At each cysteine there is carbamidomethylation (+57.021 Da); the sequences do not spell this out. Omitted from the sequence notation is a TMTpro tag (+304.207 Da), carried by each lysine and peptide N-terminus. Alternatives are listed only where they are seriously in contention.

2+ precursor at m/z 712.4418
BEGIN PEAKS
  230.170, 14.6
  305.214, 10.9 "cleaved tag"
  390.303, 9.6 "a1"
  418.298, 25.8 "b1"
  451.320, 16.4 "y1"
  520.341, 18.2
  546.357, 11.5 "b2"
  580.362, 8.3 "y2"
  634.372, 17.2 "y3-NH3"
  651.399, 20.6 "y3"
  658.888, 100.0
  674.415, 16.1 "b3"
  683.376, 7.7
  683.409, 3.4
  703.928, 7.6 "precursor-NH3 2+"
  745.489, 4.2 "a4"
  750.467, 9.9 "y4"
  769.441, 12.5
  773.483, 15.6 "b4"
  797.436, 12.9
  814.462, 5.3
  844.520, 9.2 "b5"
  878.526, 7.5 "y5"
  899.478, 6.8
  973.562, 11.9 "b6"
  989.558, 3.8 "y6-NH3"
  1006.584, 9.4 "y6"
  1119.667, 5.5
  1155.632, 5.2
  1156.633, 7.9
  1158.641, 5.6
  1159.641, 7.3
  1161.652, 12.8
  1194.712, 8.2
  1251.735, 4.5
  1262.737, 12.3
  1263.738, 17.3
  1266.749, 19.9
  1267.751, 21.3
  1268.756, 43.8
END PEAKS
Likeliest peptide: LQQVAEK - confident, 99%
Formula: C51[13C]14H112N12[15N]4O18; Intensity explained: 38%; Backbone bonds with an ion: 6 of 6; Taxon: Homo sapiens; Precursor neutral mass: 1422.869 Da; Residues the ladder does not order: none

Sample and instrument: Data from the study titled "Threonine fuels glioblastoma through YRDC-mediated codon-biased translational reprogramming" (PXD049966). The biological source of the sample is Homo sapiens. Sample details: strain: GSC456; material: glioblastoma stem cells; health: glioblastoma; fraction: 04. Peptides were produced with trypsin as the protease. Peptides were fragmented with HCD and the spectra were recorded on Orbitrap Fusion Lumos.